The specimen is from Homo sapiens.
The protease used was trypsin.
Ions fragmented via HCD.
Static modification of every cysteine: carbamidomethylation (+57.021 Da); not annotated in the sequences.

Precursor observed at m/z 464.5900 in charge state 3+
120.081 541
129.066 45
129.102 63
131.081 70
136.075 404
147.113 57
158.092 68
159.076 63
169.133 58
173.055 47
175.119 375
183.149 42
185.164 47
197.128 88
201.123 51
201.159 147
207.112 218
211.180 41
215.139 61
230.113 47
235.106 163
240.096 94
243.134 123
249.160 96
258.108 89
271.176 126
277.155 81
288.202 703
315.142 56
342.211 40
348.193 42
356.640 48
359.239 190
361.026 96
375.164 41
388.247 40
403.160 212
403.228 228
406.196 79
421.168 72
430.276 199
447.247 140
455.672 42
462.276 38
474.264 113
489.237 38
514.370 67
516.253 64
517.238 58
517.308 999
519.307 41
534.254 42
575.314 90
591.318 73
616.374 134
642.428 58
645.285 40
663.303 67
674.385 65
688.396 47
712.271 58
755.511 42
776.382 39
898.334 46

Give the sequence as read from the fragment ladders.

Precursor m/z 464.5900 at 3+ works out to 1390.748 Da neutral mass.

y series, read from the C-terminus, starting from water plus a proton (19.018):
y1 175.119: +156.101 = R
y2 288.202: +113.083 = L/I
y3 359.239: +71.037 = A
y4 430.276: +71.037 = A
y5 517.308: +87.032 = S
y6 616.374: +99.066 = V
Taking the last y ion from MH+ leaves 775.38 = an unassigned stretch

b-ion series, N-terminus onward, starting at 1.007 (a proton):
b2 258.108: +257.101 = possibly A + W, or C(+57.02) + P, or E + Q (order not shown)
b3 421.168: +163.060 = Y
b4 534.254: +113.086 = L/I
b5 663.303: +129.049 = E
b6 776.382: +113.079 = L/I

From these steps alone: [257.101 Da]YLELVSAALR. Any L could be I.

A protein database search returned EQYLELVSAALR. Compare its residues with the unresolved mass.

257.101 Da is EQ, whose residues add up to 257.101.
Whole peptide: calculated 1390.746 Da, measured 1390.748.

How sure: 0.90
Interpreted peaks: 175.12 [y1], 288.20 [y2], 359.24 [y3], 430.28 [y4], 517.31 [y5], 616.37 [y6], 258.11 [b2], 421.17 [b3], 534.25 [b4], 663.30 [b5], 776.38 [b6], 158.09 [y1-NH3], 271.18 [y2-NH3], 342.21 [y3-NH3], 240.10 [b2-H2O], 403.16 [b3-H2O], 645.29 [b5-H2O], 230.11 [a2], 131.08 [int. SA-CO], 159.08 [int. SA], 215.14 [int. LE-CO], 243.13 [int. LE], 249.16 [int. YL-CO], 277.16 [int. YL], 406.20 [int. YLE], 136.08 [immonium Y]